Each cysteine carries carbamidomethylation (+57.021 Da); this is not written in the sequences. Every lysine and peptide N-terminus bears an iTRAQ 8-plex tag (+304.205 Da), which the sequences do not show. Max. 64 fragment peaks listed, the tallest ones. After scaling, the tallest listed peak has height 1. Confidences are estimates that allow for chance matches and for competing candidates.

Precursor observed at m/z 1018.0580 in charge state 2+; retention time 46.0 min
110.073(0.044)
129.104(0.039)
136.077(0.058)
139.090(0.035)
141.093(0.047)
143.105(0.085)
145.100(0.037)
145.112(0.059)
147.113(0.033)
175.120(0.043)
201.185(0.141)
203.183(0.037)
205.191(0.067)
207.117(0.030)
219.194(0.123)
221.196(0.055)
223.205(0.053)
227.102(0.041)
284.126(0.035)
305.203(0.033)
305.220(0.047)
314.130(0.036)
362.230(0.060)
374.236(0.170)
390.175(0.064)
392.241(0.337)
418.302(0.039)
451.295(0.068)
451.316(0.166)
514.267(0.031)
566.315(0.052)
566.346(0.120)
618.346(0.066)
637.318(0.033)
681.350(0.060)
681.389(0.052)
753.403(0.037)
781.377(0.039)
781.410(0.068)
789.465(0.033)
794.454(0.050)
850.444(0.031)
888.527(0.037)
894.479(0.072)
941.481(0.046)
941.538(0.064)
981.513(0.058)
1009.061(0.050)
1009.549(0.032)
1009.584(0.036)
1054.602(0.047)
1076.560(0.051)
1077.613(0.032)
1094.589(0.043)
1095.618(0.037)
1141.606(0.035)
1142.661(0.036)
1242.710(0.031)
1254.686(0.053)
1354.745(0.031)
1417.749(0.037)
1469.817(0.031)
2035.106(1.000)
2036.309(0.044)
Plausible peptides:
  SPEYLSLFIDDK: 99%
Modifications: only the fixed ones; Precursor error: -5.9 ppm; Bonds covered: 10 of 11; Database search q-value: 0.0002; Protein's organism: Felis catus
Assigned peaks: 451.316 (y1 +K), 566.346 (y2 +D), 794.454 (y4 +ID), 941.538 (y5 +F), 1054.602 (y6 +L), 392.241 (b1 +S), 618.346 (b3 +PE), 781.410 (b4 +Y), 894.479 (b5 +L), 981.513 (b6 +S), 1094.589 (b7 +L), 1354.745 (b9 +FI), 753.403 (a4), 1009.061 (precursor-H2O++), 1009.549 (precursor-NH3++), 2035.106 (precursor), 136.077 (Imm-Y)

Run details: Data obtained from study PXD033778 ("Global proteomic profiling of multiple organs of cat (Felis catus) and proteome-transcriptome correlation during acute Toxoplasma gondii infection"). Derived from Felis catus. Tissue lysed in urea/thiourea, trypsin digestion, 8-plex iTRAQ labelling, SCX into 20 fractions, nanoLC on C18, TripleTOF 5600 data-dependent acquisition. The proteins were cleaved with trypsin. Tandem mass spectra were obtained on TripleTOF 5600.